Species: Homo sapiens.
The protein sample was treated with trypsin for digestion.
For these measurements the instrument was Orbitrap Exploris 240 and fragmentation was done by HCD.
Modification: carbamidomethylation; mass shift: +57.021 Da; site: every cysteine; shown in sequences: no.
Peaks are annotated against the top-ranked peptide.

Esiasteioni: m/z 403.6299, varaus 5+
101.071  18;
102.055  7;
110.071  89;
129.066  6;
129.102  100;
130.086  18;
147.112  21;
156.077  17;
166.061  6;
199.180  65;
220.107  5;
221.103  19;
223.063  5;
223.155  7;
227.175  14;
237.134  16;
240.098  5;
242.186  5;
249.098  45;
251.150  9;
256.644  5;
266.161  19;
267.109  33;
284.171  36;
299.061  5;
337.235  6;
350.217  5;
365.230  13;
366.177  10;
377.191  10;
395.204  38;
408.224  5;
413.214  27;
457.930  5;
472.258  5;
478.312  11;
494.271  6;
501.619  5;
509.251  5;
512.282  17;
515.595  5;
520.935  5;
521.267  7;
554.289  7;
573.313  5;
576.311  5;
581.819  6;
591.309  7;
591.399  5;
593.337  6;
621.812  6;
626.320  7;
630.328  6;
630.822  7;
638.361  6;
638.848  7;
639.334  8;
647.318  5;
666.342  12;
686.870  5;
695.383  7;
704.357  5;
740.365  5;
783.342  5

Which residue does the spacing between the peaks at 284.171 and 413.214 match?
The residue mass of glutamate (E) is 129.043, which matches the gap of 129.043.

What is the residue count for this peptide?
17 residues in total.

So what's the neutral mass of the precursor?
2013.113 Da, found by subtracting 1.00728 from the m/z and multiplying the difference by 5.

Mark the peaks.
101.071,imm(Q)
102.055,imm(E)
110.071,imm(H)
129.102,y1-H2O
130.086,y1-NH3
147.112,y1
199.180,a2
223.155,HL-CO internal
227.175,b2
237.134,VH internal
242.186,IK internal
249.098,EH-H2O internal
251.150,HL internal
256.644,y4++
266.161,y2-H2O
267.109,EH internal
284.171,y2
350.217,VHL internal
365.230,KVH internal
366.177,HLD internal
395.204,y3-H2O
413.214,y3
478.312,IKVH internal
494.271,y4-H2O
501.619,b13+++
512.282,y4
520.935,y13+++
521.267,y13+++ iso1
591.399,b5
626.320,y5
647.318,y11-NH3++
740.365,y6

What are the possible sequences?
LIKVHLDKAQQNNVEHK - confident

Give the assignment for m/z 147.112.
m/z 147.112 represents y1, namely the last residue (K), charge 1+.

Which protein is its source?
Small ribosomal subunit protein eS7 (RPS7, P62081), residues 153 to 169.